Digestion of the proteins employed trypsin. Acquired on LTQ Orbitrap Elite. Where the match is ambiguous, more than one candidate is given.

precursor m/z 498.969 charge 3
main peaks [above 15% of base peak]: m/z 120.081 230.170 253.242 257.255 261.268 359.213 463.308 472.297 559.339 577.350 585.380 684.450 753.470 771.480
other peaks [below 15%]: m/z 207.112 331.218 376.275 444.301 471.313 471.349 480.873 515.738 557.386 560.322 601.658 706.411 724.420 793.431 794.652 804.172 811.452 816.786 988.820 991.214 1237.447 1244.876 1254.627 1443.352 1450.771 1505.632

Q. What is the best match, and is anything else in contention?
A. (tmt)-ELIVSFNSK(tmt) (99%)

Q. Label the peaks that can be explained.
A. 585.380 [b3]; 472.297 [b2]; 120.081 [F immonium]; 577.350 [y3]; 230.170 [whole tag]; 684.450 [b4]; 753.470 [b5-H2O]; 359.213 [b1]; 771.480 [b5]; 463.308 [y2]; 559.339 [y3-H2O]; 560.322 [y3-NH3]; 444.301 [a2]; 376.275 [y1]; 811.452 [y5]; 557.386 [a3]; 706.411 [y4-H2O]; 331.218 [a1]; 724.420 [y4]